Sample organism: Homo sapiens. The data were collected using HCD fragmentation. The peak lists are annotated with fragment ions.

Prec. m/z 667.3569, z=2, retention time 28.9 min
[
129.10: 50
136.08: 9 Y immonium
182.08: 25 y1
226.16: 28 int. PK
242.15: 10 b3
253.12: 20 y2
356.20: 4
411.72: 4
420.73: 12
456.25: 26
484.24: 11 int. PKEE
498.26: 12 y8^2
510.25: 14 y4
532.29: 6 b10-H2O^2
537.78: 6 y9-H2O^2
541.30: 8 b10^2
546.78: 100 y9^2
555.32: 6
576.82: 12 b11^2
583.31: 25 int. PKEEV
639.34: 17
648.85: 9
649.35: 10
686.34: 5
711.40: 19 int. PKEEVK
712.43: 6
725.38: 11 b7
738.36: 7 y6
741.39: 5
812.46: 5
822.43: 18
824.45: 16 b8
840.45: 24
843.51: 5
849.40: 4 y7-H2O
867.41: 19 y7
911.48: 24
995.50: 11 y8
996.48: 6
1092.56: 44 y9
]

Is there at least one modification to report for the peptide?
No, none to report.

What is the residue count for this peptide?
Its length is 12 residues.

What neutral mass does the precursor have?
Neutral mass: 1332.699 Da; formula: (m/z − 1.00728) × 2.

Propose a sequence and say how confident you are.
AGIPKEEVKEAY
Confidence: high, 90%

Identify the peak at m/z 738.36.
The ion observed at m/z 738.36 is y6. It represents the last 6 residues (EVKEAY), charge 1+.